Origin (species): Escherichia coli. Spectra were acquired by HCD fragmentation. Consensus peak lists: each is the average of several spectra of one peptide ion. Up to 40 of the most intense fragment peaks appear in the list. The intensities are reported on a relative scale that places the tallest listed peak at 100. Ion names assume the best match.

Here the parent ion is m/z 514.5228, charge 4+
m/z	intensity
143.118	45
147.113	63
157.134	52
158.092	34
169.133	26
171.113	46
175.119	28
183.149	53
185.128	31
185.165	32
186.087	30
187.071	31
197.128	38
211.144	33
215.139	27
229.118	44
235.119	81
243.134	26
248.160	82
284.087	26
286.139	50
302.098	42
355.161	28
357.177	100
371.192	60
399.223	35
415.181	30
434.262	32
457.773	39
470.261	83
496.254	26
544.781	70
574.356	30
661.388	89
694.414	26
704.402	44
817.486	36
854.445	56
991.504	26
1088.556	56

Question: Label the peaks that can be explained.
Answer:
| m/z | ion |
|---|---|
| 143.118 | a2 |
| 147.113 | y1 |
| 171.113 | b2 |
| 248.160 | y2 |
| 371.192 | int AIDA |
| 399.223 | b4 |
| 434.262 | y4 |
| 470.261 | b5 |
| 496.254 | y8^2 |
| 544.781 | y9^2 |
| 694.414 | y6 |
| 854.445 | y7 |
| 991.504 | y8 |
| 1088.556 | y9 |

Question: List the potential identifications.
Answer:
#1 VAIDAINAAGAPHC[+57.0215]FLSVTK	99%

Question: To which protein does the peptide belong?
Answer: Phospho-2-dehydro-3-deoxyheptonate aldolase, Phe-sensitive (aroG, P0AB91), residues 195 to 214.

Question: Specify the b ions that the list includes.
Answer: b2, b4 and b5.